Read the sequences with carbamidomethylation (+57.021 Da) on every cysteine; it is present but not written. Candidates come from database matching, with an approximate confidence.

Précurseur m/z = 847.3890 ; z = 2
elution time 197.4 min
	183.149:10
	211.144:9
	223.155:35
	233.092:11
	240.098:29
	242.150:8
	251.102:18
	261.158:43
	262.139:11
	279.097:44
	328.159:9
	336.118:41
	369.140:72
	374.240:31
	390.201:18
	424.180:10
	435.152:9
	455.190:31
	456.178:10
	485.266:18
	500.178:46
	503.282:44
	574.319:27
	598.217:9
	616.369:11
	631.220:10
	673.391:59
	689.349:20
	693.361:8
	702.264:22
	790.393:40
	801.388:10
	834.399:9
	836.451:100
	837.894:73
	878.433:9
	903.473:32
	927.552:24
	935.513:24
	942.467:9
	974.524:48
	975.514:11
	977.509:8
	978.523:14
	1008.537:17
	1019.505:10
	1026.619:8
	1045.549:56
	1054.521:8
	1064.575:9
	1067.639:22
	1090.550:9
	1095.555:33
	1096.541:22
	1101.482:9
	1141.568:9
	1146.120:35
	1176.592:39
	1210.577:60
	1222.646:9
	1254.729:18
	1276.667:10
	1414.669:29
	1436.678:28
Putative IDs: {"Q[+0.9840]QEMMAALTDAIQDK": "90%", "QQ[+0.9840]EMMAALTDAIQDK": "5%"}
Mods: deamidation on Q1 | Calculated monoisotopic mass: 1692.7699 Da | Cleavages seen: 11 of 14 | Protein: Stalled ribosome sensor GCN1 (GCN1, Q92616) | Protein positions: 1415-1429 | Order not fixed by the main ion series: Q1-Q2, E3-M4, D14-K15
Annotation, taking the likeliest candidate: 240.098 b2-H2O; 262.139 y2; 369.140 b3-H2O; 390.201 y3; 485.266 y4-H2O; 500.178 b4-H2O; 503.282 y4; 574.319 y5; 631.220 b5-H2O; 689.349 y6; 702.264 b6-H2O; 790.393 y7; 903.473 y8; 974.524 y9; 1045.549 y10; 1176.592 y11; 1436.678 y13

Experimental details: The sample was sourced from Homo sapiens. Recorded for this sample: material: cell lysate tryptic digest; method: 1D RP UHPLC-MS/MS, 360 min gradient. Proteolysis was carried out with trypsin. Fragmentation was done with HCD.